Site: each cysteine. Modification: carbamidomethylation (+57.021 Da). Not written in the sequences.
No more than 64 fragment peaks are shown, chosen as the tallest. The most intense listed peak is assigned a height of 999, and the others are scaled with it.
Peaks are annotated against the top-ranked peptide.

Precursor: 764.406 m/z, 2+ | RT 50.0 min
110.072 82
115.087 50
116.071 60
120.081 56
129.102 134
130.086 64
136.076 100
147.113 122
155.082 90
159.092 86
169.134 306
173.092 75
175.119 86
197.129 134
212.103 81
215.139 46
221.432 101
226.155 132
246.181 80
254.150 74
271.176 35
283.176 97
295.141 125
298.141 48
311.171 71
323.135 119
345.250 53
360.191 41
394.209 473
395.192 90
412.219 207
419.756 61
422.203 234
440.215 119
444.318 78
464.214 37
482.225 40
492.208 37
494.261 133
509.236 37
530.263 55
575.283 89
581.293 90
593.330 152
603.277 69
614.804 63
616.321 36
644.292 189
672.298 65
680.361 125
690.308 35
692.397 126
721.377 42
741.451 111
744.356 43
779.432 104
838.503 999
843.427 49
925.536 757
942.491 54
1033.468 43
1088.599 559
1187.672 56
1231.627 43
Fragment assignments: y1 = 147.113, y2 = 246.181, y3 = 345.250, y4 = 444.318, y7 = 741.451, y8 = 838.503, y8++ = 419.756, y9 = 925.536, y10 = 1088.599, y11 = 1187.672, b5 = 440.215, b6 = 603.277, b7 = 690.308, y1-H2O = 129.102, y1-NH3 = 130.086, b4-H2O = 323.135, b5-H2O = 422.203, b7-H2O = 672.298, a5 = 412.219, a6 = 575.283, int GP = 155.082, int PV-CO = 169.134, int PV = 197.129, int GGP = 212.103, int GPV = 254.150, int PAE = 298.141, int GGPV = 311.171, int PVY = 360.191, int PPAE = 395.192, int PPAEV = 494.261, int PPAEVV = 593.330, imm(Y) = 136.076
Match: EGGPVYSPPAEVVVK
Assignment confidence: 99%
Modifications: none | Share of listed intensity explained: 66% | Source protein: Mitochondrial proton/calcium exchanger protein (LETM1, O95202) | Residues: 136-150 | Measured neutral mass: 1526.797 Da | Order not fixed by the main ion series: E1-P4, P9-E11

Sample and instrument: Taxon: Homo sapiens. Sample conditions: material: kidney tissue; method: LC-MS/MS, Q Exactive HF. Fragmentation | HCD.